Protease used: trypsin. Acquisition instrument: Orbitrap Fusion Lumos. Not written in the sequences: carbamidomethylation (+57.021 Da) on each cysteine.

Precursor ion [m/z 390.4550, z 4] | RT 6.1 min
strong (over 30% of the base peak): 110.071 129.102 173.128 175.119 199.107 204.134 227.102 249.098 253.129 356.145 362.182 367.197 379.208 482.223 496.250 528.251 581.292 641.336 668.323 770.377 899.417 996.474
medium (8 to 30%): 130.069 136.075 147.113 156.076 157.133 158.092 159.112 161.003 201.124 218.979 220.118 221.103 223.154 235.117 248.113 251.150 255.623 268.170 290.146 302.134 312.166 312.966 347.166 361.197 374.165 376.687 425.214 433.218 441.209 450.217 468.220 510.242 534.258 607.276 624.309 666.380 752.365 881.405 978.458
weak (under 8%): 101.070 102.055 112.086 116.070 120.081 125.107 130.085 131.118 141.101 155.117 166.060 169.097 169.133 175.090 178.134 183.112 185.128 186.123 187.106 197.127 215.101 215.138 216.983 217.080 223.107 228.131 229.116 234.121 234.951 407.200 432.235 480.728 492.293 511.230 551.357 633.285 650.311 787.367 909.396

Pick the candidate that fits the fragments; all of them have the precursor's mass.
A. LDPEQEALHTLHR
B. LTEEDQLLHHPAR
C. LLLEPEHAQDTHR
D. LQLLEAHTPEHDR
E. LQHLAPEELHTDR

E, peptide LQHLAPEELHTDR.

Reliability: 0.98
Peak identities:
101.070 → Imm-Q
102.055 → Imm-E
110.071 → Imm-H
112.086 → Imm-R-NH3
141.101 → int(AP-CO)
157.133 → int(LA-CO)
158.092 → y1-NH3
169.097 → int(AP)
175.119 → y1
185.128 → int(LA)
199.107 → int(PE-CO)
217.080 → int(TD)
223.154 → int(HL-CO)
227.102 → int(PE)
251.150 → int(HL)
255.623 → y4-H2O(2+)
290.146 → y2
312.166 → y5-H2O(2+)
356.145 → int(PEE)
361.197 → b3-H2O
362.182 → b3-NH3
374.165 → y3-NH3
376.687 → y6-H2O(2+)
379.208 → b3
441.209 → y7-H2O(2+)
450.217 → y7(2+)
492.293 → b4
510.242 → y4-H2O
511.230 → y4-NH3
528.251 → y4
534.258 → y9(2+)
624.309 → y5-NH3
641.336 → y5
752.365 → y6-H2O
770.377 → y6
881.405 → y7-H2O
899.417 → y7
978.458 → y8-H2O
996.474 → y8